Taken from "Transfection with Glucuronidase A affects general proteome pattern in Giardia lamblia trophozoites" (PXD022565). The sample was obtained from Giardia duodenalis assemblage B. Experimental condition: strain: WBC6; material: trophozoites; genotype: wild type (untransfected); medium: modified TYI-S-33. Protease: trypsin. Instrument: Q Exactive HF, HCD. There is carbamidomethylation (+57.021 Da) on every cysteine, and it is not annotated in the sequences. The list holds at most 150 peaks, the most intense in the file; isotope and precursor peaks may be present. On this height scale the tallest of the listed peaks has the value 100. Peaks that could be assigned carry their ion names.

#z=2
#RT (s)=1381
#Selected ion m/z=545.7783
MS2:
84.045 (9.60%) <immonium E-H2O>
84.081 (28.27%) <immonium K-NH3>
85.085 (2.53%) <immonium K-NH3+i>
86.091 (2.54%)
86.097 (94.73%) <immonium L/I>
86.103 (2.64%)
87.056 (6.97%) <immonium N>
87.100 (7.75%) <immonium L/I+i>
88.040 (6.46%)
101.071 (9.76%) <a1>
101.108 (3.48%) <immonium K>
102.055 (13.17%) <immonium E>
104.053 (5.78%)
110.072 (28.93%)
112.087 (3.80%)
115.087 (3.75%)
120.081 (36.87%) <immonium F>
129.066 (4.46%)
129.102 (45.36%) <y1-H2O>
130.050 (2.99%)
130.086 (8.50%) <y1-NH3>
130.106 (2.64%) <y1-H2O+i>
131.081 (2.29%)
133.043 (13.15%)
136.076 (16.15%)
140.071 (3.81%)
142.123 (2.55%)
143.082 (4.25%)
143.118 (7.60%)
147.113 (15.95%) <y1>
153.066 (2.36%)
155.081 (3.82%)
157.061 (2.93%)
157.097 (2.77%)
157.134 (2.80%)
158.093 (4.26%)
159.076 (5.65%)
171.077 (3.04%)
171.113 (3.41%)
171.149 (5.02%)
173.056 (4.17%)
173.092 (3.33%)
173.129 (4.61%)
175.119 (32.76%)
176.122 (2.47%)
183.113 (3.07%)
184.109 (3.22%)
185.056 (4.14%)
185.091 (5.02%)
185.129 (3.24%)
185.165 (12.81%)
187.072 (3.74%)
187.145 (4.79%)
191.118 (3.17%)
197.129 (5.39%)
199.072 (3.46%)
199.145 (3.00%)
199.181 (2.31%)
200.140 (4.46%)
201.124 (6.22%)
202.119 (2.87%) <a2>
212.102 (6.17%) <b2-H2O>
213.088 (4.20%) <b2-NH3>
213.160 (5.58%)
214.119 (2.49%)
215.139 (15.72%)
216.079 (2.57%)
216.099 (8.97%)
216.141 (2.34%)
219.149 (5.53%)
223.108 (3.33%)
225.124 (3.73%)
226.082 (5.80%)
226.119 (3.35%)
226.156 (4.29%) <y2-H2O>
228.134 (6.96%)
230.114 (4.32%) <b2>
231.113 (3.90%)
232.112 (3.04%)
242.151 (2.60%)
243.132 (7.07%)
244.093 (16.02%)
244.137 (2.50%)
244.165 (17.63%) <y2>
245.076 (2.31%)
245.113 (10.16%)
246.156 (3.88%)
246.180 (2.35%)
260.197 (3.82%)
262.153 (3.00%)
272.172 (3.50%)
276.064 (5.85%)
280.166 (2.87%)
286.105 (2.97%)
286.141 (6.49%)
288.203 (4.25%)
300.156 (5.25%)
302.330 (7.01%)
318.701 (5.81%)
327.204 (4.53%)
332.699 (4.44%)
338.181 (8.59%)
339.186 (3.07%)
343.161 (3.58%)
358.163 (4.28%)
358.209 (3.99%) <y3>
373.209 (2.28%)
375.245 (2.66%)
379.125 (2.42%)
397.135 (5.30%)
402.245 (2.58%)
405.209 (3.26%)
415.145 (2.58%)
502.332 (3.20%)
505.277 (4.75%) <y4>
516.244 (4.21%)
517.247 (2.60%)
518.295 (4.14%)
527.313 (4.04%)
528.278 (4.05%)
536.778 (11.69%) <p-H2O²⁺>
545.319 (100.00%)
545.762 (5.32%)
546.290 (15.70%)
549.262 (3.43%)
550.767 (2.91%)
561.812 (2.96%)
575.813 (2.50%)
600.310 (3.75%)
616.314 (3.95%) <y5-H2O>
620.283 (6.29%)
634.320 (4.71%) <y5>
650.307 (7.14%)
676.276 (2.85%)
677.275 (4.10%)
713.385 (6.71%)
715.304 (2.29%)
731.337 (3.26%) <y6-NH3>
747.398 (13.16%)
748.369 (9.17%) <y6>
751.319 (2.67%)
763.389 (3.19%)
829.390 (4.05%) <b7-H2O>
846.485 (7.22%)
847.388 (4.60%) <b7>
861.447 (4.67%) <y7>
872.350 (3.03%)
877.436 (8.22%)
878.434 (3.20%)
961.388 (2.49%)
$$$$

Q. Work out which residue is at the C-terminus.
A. Lysine, i.e. K.

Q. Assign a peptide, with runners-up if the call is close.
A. QTLNEFNPK (99%)

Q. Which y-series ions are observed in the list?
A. y1, y2, y3, y4, y5, y6 and y7.

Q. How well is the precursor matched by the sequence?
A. Using the theoretical m/z of 545.7800, one obtains an error of -3.1 ppm.

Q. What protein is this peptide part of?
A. Cytidine deaminase (QR46_3786, A0A132NR99), residues 94 to 102.

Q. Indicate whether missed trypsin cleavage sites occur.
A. Missed cleavages: none.